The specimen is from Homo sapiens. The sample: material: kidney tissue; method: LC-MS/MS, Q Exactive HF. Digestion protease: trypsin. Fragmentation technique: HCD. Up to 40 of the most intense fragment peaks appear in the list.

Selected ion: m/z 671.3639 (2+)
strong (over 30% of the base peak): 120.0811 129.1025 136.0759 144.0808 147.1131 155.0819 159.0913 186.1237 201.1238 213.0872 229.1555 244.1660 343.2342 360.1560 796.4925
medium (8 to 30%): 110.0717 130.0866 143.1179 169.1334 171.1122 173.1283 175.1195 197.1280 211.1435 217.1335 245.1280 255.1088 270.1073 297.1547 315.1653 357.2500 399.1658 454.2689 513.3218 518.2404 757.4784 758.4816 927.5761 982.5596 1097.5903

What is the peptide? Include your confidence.
* FPDWPIKDPVK (very strong)

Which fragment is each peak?
120.0811 immonium F; 129.1025 y(1)-H2O; 130.0866 y(1)-NH3; 147.1131 y(1); 159.0913 immonium W; 169.1334 internal PV-CO; 197.1280 internal PV; 211.1435 internal PI; 213.0872 internal PD; 217.1335 a(2); 229.1555 y(2)-NH3; 245.1280 b(2); 343.2342 y(3); 360.1560 b(3); 399.1658 internal PDW; 454.2689 internal PIKD; 796.4925 y(7); 982.5596 y(8); 1097.5903 y(9)